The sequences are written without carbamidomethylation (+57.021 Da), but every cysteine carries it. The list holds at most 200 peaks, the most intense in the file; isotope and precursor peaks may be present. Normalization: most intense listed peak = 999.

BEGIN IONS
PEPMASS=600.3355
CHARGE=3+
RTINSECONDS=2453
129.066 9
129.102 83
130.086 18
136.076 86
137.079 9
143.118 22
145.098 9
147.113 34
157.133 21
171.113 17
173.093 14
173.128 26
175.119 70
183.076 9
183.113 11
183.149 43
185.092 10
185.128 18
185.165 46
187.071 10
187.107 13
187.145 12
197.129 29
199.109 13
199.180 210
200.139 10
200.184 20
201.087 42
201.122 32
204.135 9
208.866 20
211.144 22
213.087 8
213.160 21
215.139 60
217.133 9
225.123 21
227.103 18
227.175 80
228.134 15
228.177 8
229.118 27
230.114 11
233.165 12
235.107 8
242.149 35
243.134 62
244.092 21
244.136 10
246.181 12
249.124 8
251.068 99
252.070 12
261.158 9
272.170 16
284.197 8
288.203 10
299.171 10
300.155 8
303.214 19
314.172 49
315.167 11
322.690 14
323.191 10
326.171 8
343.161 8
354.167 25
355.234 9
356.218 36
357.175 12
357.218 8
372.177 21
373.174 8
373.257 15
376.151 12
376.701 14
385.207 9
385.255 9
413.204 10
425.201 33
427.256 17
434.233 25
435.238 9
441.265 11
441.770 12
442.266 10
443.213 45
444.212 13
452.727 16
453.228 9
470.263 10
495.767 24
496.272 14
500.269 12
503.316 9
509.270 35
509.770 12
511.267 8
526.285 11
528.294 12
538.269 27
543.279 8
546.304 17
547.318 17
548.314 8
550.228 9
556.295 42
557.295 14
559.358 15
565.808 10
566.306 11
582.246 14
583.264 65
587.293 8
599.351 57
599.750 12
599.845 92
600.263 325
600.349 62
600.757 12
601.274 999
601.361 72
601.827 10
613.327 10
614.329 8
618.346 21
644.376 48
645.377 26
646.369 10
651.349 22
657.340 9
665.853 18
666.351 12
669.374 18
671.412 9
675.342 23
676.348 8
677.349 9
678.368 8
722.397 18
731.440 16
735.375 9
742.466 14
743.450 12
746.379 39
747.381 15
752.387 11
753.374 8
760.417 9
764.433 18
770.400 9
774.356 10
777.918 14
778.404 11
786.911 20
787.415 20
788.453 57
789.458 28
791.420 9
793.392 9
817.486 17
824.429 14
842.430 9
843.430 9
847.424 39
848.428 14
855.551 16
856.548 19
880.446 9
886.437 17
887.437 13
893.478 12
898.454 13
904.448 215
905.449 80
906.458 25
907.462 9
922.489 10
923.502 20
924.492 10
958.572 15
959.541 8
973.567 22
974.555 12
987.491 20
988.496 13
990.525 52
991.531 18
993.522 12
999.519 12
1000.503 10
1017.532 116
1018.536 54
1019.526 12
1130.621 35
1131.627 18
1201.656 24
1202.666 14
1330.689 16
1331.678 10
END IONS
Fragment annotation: 175.119 -> y1 | 199.180 -> a2 | 200.184 -> a2 isotope | 227.175 -> b2 | 228.177 -> b2 isotope | 230.114 -> int(GTA) | 284.197 -> int(LLG) | 303.214 -> y2 | 314.172 -> int(IEA) | 354.167 -> int(EIE-H2O) | 355.234 -> int(ALLG) | 356.218 -> b3 | 357.218 -> b3 isotope | 372.177 -> int(EIE) | 427.256 -> int(IEAL) | 443.213 -> int(EIEA) | 444.212 -> int(EIEA) isotope | 452.727 -> y8 2+ | 453.228 -> y8 2+ isotope | 500.269 -> y9-H2O 2+ | 509.270 -> y9 2+ | 509.770 -> y9 2+ isotope | 528.294 -> y4-H2O | 546.304 -> y4 | 565.808 -> y10 2+ | 566.306 -> y10 2+ isotope | 665.853 -> y12 2+ | 666.351 -> y12 2+ isotope | 669.374 -> b6 | 675.342 -> y5 | 676.348 -> y5 isotope | 722.397 -> y13 2+ | 746.379 -> y6 | 747.381 -> y6 isotope | 777.918 -> y14-H2O 2+ | 778.404 -> y14-NH3 2+ | 786.911 -> y14 2+ | 787.415 -> y14 2+ isotope | 847.424 -> y7 | 848.428 -> y7 isotope | 886.437 -> y8-H2O | 887.437 -> y8-H2O isotope | 904.448 -> y8 | 905.449 -> y8 isotope | 906.458 -> y8 2nd isotope | 907.462 -> y8 3rd isotope | 999.519 -> y9-H2O | 1000.503 -> y9-NH3 | 1017.532 -> y9 | 1018.536 -> y9 isotope | 1130.621 -> y10 | 1131.627 -> y10 isotope | 1201.656 -> y11 | 1202.666 -> y11 isotope | 1330.689 -> y12
Top hit: LIEIEALLGTAENEKR
Certainty: 0.99
Other contenders: nothing close
Modified residues: none; Theoretical neutral mass: 1797.9836 Da; Explained intensity: 29%; Bonds covered: 13 of 15; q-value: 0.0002; From protein: Uncharacterized protein (pdam_00001022, A0A3M6T6I6); Position in protein: 3237-3252; Neutral mass: 1797.985 Da; Order not fixed by the main ion series: N13-E14

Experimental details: Derived from Pocillopora acuta. Sample details: material: whole larvae (pool of 10); time: planula larva. Peptides were generated by digestion with trypsin. Spectra were acquired by HCD fragmentation; the instrument was Q Exactive HF.